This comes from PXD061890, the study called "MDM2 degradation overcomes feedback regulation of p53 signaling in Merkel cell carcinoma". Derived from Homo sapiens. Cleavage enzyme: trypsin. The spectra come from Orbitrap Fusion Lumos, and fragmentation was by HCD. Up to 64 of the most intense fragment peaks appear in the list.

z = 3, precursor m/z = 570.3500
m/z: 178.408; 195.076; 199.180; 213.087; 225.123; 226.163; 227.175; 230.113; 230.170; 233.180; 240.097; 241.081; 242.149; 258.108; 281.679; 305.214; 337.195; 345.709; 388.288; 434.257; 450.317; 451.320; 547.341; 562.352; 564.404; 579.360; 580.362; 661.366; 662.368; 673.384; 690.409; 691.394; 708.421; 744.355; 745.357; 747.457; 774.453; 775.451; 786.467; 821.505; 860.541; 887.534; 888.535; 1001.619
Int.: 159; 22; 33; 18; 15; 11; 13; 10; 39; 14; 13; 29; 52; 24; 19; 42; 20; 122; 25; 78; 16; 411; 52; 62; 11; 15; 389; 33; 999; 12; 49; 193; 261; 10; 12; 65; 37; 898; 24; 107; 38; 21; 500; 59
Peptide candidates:
#1 [TMTpro]-ELDILLQEK[TMTpro] | almost certain
PTMs: a TMTpro tag on the N-terminus and a TMTpro tag on K9
Theoretical neutral mass: 1708.0268 Da
Bond coverage: 8 of 8
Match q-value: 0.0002
Neutral mass: 1708.028 Da
Peak annotations: 199.180 = internal IL-CO, 226.163 = y(1)(2+), 227.175 = internal IL, 230.113 = internal QE-CO, 240.097 = internal QE-H2O, 242.149 = internal LQ, 258.108 = internal QE, 281.679 = y(2)-H2O(2+), 305.214 = intact tag, 345.709 = y(3)-H2O(2+), 434.257 = b(1), 451.320 = y(1), 547.341 = b(2), 562.352 = y(2)-H2O, 580.362 = y(2), 662.368 = b(3), 690.409 = y(3)-H2O, 691.394 = y(3)-NH3, 708.421 = y(3), 747.457 = a(4), 775.451 = b(4), 821.505 = y(4), 860.541 = a(5), 888.535 = b(5), 1001.619 = b(6)